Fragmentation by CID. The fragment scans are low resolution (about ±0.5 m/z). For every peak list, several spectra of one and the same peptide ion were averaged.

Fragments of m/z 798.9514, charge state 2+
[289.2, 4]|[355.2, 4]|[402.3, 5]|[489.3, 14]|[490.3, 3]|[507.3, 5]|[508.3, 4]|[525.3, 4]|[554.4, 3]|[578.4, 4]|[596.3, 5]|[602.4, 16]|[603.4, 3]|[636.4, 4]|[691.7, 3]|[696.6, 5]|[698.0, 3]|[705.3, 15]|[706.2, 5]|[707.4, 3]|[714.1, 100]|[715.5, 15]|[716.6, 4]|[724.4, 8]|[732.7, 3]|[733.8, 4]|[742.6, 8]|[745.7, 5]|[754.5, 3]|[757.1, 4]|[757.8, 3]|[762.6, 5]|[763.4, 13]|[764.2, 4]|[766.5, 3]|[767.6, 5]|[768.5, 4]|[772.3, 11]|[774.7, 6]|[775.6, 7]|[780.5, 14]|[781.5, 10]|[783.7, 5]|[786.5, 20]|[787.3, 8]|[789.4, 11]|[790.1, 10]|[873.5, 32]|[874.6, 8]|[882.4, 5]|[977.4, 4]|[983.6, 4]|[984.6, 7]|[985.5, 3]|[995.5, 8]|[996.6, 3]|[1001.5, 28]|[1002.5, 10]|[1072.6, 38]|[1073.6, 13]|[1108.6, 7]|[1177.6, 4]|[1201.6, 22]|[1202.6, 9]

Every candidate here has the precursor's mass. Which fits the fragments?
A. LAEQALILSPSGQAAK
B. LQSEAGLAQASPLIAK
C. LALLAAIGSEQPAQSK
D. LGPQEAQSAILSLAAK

It's D: LGPQEAQSAILSLAAK.

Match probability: 0.99
Annotation:
* 289.2 = y3
* 402.3 = y4
* 489.3 = y5
* 490.3 = y5 M+1
* 507.3 = b5-18
* 525.3 = b5
* 578.4 = b6-18
* 596.3 = b6
* 602.4 = y6
* 603.4 = y6 M+1
* 714.1 = y14(2+)
* 715.5 = y7
* 716.6 = y7 M+1
* 724.4 = b7
* 742.6 = y15(2+)
* 786.5 = y8
* 790.1 = prec-18(2+)
* 873.5 = y9
* 874.6 = y9 M+1
* 882.4 = b9
* 977.4 = b10-18
* 983.6 = y10-18
* 984.6 = y10-17
* 985.5 = y10-17 M+1
* 995.5 = b10
* 996.6 = b10 M+1
* 1001.5 = y10
* 1002.5 = y10 M+1
* 1072.6 = y11
* 1073.6 = y11 M+1
* 1108.6 = b11
* 1177.6 = b12-18
* 1201.6 = y12
* 1202.6 = y12 M+1